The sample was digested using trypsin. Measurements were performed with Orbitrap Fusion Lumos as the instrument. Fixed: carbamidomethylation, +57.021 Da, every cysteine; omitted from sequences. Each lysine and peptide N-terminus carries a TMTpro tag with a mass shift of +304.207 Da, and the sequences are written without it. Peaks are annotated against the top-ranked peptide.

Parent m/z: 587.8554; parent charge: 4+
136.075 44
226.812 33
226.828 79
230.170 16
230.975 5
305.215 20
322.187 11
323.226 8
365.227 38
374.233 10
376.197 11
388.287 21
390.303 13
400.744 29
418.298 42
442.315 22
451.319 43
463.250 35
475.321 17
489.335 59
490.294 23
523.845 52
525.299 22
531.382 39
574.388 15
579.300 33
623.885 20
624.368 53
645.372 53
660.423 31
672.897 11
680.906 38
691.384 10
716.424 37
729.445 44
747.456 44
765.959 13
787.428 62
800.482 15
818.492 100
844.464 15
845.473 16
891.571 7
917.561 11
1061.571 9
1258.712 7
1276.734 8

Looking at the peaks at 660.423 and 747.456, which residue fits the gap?
Taking the difference yields 87.033, in agreement with serine (S), residue mass 87.032.

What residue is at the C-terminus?
Lysine, symbol K.

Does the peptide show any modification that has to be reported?
None.

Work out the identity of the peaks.
818.492: b5
523.845: y3(2+)
747.456: b4
729.445: b4-18
136.075: imm Y
451.319: y1
418.298: b1
531.382: b2
680.906: y6(2+)
716.424: y7(2+)
660.423: b3
442.315: y2(2+)
623.885: y5(2+)
305.215: whole tag
800.482: b5-18
390.303: a1
765.959: y8(2+)
917.561: b6

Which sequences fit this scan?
{"LIESAVANAEYKK": 0.99}

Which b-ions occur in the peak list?
b1, b2, b3, b4, b5 and b6.

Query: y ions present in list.
y1, y2, y3, y5, y6, y7 and y8.

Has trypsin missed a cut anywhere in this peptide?
Missed after K12; count 1.